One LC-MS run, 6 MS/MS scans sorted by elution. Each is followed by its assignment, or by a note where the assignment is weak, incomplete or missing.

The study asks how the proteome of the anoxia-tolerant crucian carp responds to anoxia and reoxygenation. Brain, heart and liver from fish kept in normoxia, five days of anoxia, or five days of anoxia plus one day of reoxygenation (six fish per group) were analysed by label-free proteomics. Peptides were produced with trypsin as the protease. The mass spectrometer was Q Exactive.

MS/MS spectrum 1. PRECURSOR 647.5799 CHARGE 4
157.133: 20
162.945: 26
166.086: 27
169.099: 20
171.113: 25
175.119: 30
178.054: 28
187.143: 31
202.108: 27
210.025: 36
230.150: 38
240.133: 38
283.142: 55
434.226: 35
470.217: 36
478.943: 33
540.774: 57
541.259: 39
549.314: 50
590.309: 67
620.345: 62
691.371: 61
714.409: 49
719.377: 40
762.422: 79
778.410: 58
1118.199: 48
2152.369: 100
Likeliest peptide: TKEQASHLGGAVM(ox)SGAGNIAAATGLMK - 90%
Mods: oxidation on M13; Formula: C107H183N33O37S2; Intensity explained: 39%
Ion assignments: 171.11 internal LG | 230.15 b2 | 540.77 b11²⁺ | 541.26 b5-NH3 | 549.31 y5 | 590.31 b12²⁺ | 620.35 y6 | 691.37 y7 | 762.42 y8

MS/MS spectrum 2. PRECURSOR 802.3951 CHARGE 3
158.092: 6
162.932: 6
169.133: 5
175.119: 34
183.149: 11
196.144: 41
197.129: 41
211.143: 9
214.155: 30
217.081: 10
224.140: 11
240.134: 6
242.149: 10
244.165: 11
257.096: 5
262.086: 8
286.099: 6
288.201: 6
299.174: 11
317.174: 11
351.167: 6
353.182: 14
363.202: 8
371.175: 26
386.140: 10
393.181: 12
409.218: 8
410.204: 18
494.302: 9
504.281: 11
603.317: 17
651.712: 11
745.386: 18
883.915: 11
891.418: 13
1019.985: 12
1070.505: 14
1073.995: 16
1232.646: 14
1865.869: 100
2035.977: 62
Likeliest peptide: QIQGLTC(cam)DLESLRGSNESLER - 90%
Mods: carbamidomethylation on C7; Formula: C97H165N31O38S; Intensity explained: 53%
Ion assignments: 158.09 y1-NH3 | 175.12 y1 | 214.16 a2 | 217.08 internal ES | 224.14 b2-H2O | 242.15 b2 | 262.09 internal TC(cam) | 299.17 internal IQG | 353.18 b3-NH3 | 409.22 b4-H2O | 410.20 b4-NH3 | 504.28 y4 | 745.39 y13²⁺ | 891.42 y8 | 1865.87 y16 | 2035.98 y18

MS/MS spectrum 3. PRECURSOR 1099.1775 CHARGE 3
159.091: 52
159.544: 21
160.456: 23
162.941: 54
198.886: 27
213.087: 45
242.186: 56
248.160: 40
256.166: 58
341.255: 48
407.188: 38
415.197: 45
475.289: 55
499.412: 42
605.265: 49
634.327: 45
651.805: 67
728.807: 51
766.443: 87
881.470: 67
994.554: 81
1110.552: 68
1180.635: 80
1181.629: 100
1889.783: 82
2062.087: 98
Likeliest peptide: IKVTMDDAFMESC(cam)DEETLWLDYKNITK - 90%
Mods: carbamidomethylation on C13; Formula: C144H223N33O49S3; Intensity explained: 51%
Ion assignments: 159.09 immonium W | 242.19 b2 | 248.16 y2 | 341.26 b3 | 407.19 internal DYK | 415.20 internal WLD | 475.29 y4 | 766.44 y6 | 881.47 y7 | 994.55 y8 | 1180.64 y9 | 1181.63 y9 iso1

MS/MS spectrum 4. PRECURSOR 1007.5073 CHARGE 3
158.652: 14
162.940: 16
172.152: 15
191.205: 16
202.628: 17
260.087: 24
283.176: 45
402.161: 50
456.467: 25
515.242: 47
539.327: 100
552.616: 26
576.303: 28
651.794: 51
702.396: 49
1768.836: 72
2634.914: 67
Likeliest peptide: SGDAAIILMVPGKPMC(cam)VESFSQYPPLGR - 60%; something else - 40%
Ion assignments: 260.09 b3 | 283.18 internal PGK | 402.16 b5 | 515.24 b6 | 539.33 y5 | 576.30 y10²⁺ | 702.40 y6

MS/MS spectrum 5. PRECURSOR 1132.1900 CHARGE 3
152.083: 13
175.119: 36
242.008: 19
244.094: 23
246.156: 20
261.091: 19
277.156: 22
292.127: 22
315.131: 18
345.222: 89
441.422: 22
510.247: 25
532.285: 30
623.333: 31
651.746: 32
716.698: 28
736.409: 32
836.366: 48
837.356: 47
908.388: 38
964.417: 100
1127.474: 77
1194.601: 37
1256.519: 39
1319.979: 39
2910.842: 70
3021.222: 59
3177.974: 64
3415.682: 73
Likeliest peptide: MLGAHILGSGAGEMINEAALAMEYGASC(cam)EDVAR - 90%
Mods: carbamidomethylation on C28; Formula: C141H228N40O49S4; Intensity explained: 53%
Ion assignments: 175.12 y1 | 244.09 internal NE | 246.16 y2 | 261.09 internal EM | 292.13 internal YGA | 315.13 internal NEA | 345.22 y3 | 510.25 b5 | 623.33 b6 | 736.41 b7 | 836.37 y7 | 964.42 y9 | 1127.47 y10 | 1194.60 b13 | 1256.52 y11

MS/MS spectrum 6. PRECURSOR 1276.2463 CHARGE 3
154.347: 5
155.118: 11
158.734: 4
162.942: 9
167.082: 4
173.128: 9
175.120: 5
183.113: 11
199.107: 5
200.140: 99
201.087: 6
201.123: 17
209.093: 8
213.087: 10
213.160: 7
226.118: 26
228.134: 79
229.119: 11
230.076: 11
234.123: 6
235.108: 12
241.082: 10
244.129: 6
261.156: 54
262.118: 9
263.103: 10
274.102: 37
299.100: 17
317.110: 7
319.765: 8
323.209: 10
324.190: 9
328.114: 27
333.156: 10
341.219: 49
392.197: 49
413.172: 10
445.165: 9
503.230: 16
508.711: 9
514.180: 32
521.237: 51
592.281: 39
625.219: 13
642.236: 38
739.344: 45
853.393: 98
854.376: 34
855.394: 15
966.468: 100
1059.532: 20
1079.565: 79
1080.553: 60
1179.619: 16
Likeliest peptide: NILPDDGEQAEEEMTGDINDSIDFVLLNFAEMNK - 90%
Mods: none; Formula: C163H252N40O62S2; Intensity explained: 82%
Ion assignments: 173.13 internal SI-CO | 183.11 internal SI-H2O | 200.14 a2 | 201.09 internal AE | 201.12 internal SI | 213.09 internal PD | 213.16 internal VL | 228.13 b2 | 229.12 internal DI | 230.08 internal ND | 234.12 internal NF-CO | 235.11 internal DF-CO | 244.13 y2-NH3 | 261.16 y2 | 262.12 internal NF | 263.10 internal DF | 274.10 internal TGD | 299.10 internal NDS-H2O | 317.11 internal NDS | 323.21 b3-H2O | 324.19 b3-NH3 | 328.11 internal PDD | 333.16 internal NFA | 341.22 b3 | 392.20 y3 | 503.23 y4-H2O | 514.18 internal PDDGE | 521.24 y4 | 592.28 y5 | 642.24 internal PDDGEQ | 739.34 y6 | 853.39 y7 | 854.38 b8 | 966.47 y8 | 1079.57 y9